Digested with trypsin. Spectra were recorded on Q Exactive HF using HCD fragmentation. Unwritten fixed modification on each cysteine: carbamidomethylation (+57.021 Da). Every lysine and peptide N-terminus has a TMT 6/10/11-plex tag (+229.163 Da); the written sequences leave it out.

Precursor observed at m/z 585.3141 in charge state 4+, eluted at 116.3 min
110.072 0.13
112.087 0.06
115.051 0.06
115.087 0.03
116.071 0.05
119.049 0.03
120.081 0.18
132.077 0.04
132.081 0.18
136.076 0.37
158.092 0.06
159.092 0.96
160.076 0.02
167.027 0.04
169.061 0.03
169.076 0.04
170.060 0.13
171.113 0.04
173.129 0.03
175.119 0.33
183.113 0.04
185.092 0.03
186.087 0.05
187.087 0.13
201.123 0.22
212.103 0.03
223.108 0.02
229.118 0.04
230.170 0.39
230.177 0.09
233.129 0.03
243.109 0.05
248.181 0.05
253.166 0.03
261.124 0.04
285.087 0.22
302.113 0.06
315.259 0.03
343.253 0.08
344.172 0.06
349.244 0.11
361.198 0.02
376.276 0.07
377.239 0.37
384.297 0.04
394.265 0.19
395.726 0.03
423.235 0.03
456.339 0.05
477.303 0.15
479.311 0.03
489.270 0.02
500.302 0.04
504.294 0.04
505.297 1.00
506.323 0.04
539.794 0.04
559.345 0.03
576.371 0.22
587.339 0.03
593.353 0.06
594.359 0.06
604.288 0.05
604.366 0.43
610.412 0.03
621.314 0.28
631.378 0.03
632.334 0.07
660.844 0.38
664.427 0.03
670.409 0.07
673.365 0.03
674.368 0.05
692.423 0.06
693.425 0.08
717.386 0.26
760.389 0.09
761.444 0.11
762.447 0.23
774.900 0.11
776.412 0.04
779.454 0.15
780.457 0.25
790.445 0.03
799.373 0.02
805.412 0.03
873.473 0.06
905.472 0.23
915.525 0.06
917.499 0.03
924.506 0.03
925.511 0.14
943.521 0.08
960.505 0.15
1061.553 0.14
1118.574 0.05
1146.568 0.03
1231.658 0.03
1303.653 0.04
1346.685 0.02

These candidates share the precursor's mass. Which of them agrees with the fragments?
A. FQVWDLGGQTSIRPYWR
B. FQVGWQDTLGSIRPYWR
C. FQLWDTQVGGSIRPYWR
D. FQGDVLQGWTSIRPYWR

Answer: A, FQVWDLGGQTSIRPYWR.

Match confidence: firm
Interpreted peaks: 505.297 b(2), 159.092 imm W, 604.366 b(3), 230.170 tag ion, 660.844 y(11)^2, 377.239 b(1), 136.076 imm Y, 175.119 y(1), 621.314 y(4), 717.386 y(12)^2, 905.472 b(5), 762.447 a(4), 201.123 int SI, 576.371 a(3), 120.081 imm F, 477.303 a(2), 960.505 y(7)-NH3, 1061.553 y(8)-NH3, 774.900 y(13)^2, 349.244 a(1), 760.389 y(5)-NH3, 632.334 y(10)^2, 302.113 int WD, 158.092 y(1)-NH3, 873.473 y(6)-NH3, 344.172 y(2)-NH3, 112.087 imm R-NH3, 115.051 int GG, 604.288 y(4)-NH3, 243.109 int GGQ, 186.087 int GQ, 1303.653 y(11)-NH3, 183.113 int SI-H2O, 171.113 int LG, 261.124 int PY, 229.118 int DL, 539.794 y(8)^2, 233.129 int PY-CO, 173.129 int SI-CO, 790.445 b(4), 587.339 b(3)-NH3, 361.198 y(2), 489.270 y(7)^2